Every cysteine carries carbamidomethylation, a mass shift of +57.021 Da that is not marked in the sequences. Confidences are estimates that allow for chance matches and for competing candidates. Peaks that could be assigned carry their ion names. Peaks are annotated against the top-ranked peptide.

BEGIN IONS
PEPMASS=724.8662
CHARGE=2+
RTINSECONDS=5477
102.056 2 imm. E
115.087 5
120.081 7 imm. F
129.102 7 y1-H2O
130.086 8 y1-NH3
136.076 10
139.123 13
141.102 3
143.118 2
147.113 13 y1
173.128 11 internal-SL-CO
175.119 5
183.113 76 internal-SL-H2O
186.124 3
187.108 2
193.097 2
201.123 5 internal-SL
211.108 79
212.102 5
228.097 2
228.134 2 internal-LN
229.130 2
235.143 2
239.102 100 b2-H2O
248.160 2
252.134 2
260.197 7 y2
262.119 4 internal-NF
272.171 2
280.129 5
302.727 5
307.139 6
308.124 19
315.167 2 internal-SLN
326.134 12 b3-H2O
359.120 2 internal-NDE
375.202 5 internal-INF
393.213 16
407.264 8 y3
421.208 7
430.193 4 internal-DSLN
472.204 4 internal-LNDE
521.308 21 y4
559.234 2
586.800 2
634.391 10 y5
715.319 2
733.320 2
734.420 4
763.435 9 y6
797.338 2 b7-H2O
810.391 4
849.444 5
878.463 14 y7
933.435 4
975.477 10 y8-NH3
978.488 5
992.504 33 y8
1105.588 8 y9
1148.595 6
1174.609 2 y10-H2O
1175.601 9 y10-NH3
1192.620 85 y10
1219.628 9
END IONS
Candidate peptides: {"[Acetyl]-VDSLNDEINFLK": "99%"}
Molecular formula: C64H101N15O23
Share of listed intensity explained: 67%
Bonds covered: 10 of 11
Protein: Keratin, type II cytoskeletal 4 (KRT4, P19013)
Protein's organism: Homo sapiens

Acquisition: Species sampled: Homo sapiens. Sample conditions: material: saliva; clinical group: healthy; fraction: 7. The proteins underwent trypsin digestion. The spectra were recorded with HCD fragmentation.